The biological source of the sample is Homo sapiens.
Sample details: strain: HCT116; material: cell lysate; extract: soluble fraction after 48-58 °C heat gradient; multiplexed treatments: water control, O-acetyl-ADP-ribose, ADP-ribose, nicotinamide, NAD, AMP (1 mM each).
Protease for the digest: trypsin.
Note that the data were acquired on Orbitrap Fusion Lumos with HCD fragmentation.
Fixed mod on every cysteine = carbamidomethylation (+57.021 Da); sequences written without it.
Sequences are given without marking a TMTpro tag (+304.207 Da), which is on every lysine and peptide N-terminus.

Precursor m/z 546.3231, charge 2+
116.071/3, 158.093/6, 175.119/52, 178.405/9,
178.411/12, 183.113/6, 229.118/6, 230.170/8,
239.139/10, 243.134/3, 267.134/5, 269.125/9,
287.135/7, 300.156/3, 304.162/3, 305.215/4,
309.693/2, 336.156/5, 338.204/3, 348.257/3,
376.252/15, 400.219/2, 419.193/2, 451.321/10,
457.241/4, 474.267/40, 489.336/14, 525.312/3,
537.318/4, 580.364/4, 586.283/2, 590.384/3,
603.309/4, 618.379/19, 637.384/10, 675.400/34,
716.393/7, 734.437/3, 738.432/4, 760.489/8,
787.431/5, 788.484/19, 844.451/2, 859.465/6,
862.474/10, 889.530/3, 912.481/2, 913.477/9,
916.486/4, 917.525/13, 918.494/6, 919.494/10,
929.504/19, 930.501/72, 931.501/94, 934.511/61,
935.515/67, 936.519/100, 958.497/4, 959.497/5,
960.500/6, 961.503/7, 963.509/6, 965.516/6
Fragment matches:
- y1 +R, 175.119
- y2 +E, 304.162
- y4 +GL, 474.267
- y5 +E, 603.309
- y6 +L, 716.393
- b1 +A, 376.252
- b2 +L, 489.336
- b3 +E, 618.379
- b4 +G, 675.400
- b5 +L, 788.484
- b6 +E, 917.525
- y1-NH3, 158.093
- y2-NH3, 287.135
- y3-NH3, 400.219
- y4-NH3, 457.241
- y5-NH3, 586.283
- a1, 348.257
- a3, 590.384
- a5, 760.489
- a6, 889.530
- p-H2O 2+, 537.318
- int(LEG), 300.156
- cleaved tag, 305.215
Proposed peptides:
- ALEGLER (secure)
PTMs: only the fixed ones | Chemical formula: C41[13C]7H83N11[15N]2O15 | Matched intensity: 30% | Source protein: Acyl-coenzyme A diphosphatase NUDT19 (NUDT19, A8MXV4) | Taxon: Homo sapiens | Residues the ladder does not order: none